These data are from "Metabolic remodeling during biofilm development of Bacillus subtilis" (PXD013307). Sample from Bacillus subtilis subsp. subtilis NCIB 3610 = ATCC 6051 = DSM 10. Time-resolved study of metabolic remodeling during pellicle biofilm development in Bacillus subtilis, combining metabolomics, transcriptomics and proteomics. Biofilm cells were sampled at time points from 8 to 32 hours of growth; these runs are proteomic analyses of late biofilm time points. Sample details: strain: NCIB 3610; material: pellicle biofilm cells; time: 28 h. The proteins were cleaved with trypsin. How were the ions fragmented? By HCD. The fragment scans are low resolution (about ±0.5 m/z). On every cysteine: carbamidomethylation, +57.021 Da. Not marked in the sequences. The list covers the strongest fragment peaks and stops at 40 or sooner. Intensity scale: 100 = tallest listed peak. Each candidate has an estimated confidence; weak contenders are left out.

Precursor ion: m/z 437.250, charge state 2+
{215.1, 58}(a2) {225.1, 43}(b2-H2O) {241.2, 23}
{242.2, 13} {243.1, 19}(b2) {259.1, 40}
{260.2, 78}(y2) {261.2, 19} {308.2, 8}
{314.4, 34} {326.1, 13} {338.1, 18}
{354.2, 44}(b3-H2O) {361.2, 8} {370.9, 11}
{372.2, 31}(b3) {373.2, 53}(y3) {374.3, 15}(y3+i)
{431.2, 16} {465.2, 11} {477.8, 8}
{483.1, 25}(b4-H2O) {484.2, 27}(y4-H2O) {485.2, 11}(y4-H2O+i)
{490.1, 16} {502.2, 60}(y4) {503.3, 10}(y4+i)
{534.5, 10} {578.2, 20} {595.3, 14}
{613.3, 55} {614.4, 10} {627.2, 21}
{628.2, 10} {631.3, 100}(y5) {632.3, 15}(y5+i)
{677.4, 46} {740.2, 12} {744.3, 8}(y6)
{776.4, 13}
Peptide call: ELEELLK (prob. 65%) / EIEELIK (prob. 30%)
Measured neutral mass: 872.485 Da